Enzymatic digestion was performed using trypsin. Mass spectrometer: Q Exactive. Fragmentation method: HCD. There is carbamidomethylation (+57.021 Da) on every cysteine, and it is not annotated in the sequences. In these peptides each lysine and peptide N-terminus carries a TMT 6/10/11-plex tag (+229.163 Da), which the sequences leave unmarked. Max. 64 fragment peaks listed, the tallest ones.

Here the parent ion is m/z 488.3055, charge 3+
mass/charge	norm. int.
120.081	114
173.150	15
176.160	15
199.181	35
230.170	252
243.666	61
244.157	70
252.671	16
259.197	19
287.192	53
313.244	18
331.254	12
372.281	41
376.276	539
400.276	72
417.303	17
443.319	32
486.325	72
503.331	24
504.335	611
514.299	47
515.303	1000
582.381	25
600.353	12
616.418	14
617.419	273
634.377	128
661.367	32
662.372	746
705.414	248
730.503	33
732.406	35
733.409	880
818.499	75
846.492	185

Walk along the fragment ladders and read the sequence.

The precursor has m/z 488.3055 and charge 3+, which gives a neutral mass of 1461.895 Da.

Start at 19.018 (water plus a proton) and follow the y series from the C-terminus:
y1 376.276: +357.258 = K(+229.16)
y2 504.335: +128.059 = Q
y3 617.419: +113.084 = L/I
y4 730.503: +113.084 = L/I
Whole peptide (MH+) minus the last y ion: 732.40 = an unread stretch

Here is the b series, read from the N-terminus and starting from a proton (1.007):
b1 287.192: +286.185 = G with the terminal +229.16
b2 400.276: +113.084 = L/I
b3 515.303: +115.027 = D
b4 662.372: +147.069 = F
b5 733.409: +71.037 = A
b6 846.492: +113.083 = L/I
End of the b ladder to MH+ - H2O: 598.40 = an unread stretch

The spectrum matches GLDFALLQK, whose calculated mass is 1461.896 Da. The steps do not tell L from I, so the letters chosen there are not shown by the ladders.

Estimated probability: 0.99
Ions assigned:
m/z 120.081: imm(F)
m/z 230.170: whole tag
m/z 244.157: y2-NH3++
m/z 252.671: y2++
m/z 259.197: a1
m/z 287.192: b1
m/z 372.281: a2
m/z 376.276: y1
m/z 400.276: b2
m/z 486.325: y2-H2O
m/z 504.335: y2
m/z 515.303: b3
m/z 617.419: y3
m/z 634.377: a4
m/z 662.372: b4
m/z 705.414: a5
m/z 730.503: y4
m/z 733.409: b5
m/z 818.499: a6
m/z 846.492: b6